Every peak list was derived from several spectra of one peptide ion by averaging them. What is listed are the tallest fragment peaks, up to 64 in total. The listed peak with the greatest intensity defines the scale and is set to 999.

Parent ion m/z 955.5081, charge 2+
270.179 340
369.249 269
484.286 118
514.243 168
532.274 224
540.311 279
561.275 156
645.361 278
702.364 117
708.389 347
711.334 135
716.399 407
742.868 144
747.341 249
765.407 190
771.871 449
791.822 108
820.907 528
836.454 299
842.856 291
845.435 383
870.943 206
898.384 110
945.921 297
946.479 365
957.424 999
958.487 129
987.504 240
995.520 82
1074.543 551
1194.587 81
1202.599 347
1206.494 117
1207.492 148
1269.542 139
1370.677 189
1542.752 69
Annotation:
| m/z | ion |
|---|---|
| 532.274 | y6 |
| 645.361 | y7 +L |
| 716.399 | y8 +A |
| 845.435 | y9 +E |
| 987.504 | y11 +AA |
| 1074.543 | y12 +S |
| 1202.599 | y14 +GA |
| 1370.677 | y16 +PA |
| 742.868 | y18^2 +GG |
| 820.907 | y20^2 +VG |
| 270.179 | b3 +VAV |
| 369.249 | b4 +V |
| 540.311 | b7 +GGG |
| 708.389 | b9 +PA |
| 765.407 | b10 +G |
| 836.454 | b11 +A |
| 1194.587 | b15 |
| 946.479 | precursor-H2O^2 |
Hits:
  VAVVGGGPAGASAAEALASAGAR | 99%
Modified residues: none
Formula: C80H136N26O28
Residues the ladder does not order: V1-V3, P8-A9, A18-R23

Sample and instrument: Material from Zea mays was analysed. MS2 fragmentation method: CID.